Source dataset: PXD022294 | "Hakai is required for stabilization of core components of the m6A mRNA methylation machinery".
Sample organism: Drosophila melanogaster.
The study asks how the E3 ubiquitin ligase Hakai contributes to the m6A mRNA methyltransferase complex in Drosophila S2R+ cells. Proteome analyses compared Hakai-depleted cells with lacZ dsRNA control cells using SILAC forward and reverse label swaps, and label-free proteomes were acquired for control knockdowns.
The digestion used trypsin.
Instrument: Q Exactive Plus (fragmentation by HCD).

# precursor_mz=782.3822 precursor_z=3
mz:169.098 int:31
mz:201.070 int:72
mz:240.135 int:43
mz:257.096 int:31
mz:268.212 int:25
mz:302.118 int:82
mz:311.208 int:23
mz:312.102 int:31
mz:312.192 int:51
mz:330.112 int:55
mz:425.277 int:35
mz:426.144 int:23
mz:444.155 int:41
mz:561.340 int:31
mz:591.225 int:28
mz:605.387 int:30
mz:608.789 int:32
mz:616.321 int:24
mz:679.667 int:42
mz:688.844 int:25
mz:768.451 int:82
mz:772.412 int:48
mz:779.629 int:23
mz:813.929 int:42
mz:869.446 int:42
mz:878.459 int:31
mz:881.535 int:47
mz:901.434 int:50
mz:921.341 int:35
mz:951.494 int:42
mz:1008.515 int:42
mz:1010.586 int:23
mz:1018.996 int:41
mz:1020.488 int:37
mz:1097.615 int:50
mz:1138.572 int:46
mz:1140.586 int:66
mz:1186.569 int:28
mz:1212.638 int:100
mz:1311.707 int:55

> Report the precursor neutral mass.
2344.125 Da, the result of (m/z minus 1.00728) times 3.

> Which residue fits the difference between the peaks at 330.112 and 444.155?
The gap is 114.043, which matches asparagine (N), residue mass 114.043.

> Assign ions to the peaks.
268.212 y2 +LK[Label:13C(6)15N(2)]; 605.387 y5 +SHL; 768.451 y6 +Y; 881.535 y7 +I; 1010.586 y8 +E; 1097.615 y9 +S; 1212.638 y10 +D; 1311.707 y11 +V; 813.929 y14++ +SDI; 951.494 y16++ +FQ; 1008.515 y17++ +N; 330.112 b2 +C[Nethylmaleimide]T; 444.155 b3 +N; 591.225 b4 +F; 921.341 b7 +QSD; 869.446 y15-NH3++; 312.102 b2-H2O; 426.144 b3-H2O; 201.070 a1; 302.118 a2

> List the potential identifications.
C[Nethylmaleimide]TNFQSDIVDSEIYSHLLK[Label:13C(6)15N(2)]
Posterior probability: 99%

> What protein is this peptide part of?
SD23213p (Fim-RD, D0IQI3), residues 293 to 311 (other genes whose proteins hold it: 2).